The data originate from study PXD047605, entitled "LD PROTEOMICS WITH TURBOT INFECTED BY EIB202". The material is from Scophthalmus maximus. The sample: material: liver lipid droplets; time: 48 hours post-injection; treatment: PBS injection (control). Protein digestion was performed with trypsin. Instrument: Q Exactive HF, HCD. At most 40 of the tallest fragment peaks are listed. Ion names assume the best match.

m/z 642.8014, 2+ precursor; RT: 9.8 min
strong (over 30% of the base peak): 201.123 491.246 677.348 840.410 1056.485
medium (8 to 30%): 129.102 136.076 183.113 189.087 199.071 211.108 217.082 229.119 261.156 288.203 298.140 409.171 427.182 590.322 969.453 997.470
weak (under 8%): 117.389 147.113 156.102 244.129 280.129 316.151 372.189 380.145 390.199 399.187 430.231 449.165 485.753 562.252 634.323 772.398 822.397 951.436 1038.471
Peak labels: 147.11 (y1), 261.16 (y2), 390.20 (y3), 491.25 (y4), 677.35 (y6), 840.41 (y7), 969.45 (y8), 1056.49 (y9), 229.12 (b2), 316.15 (b3), 129.10 (y1-H2O), 244.13 (y2-NH3), 372.19 (y3-H2O), 822.40 (y7-H2O), 951.44 (y8-H2O), 1038.47 (y9-H2O), 211.11 (b2-H2O), 298.14 (b3-H2O), 427.18 (b4-H2O), 201.12 (a2), 189.09 (int SE-CO), 199.07 (int SE-H2O), 217.08 (int SE), 380.15 (int SEY), 136.08 (Imm-Y)
Candidates:
1) EVSEYSVTENK [secure]
Chemical formula: C54H85N13O23; Monoisotopic mass: 1283.5881 Da; Matched intensity: 83%; Bonds covered: 8 of 10; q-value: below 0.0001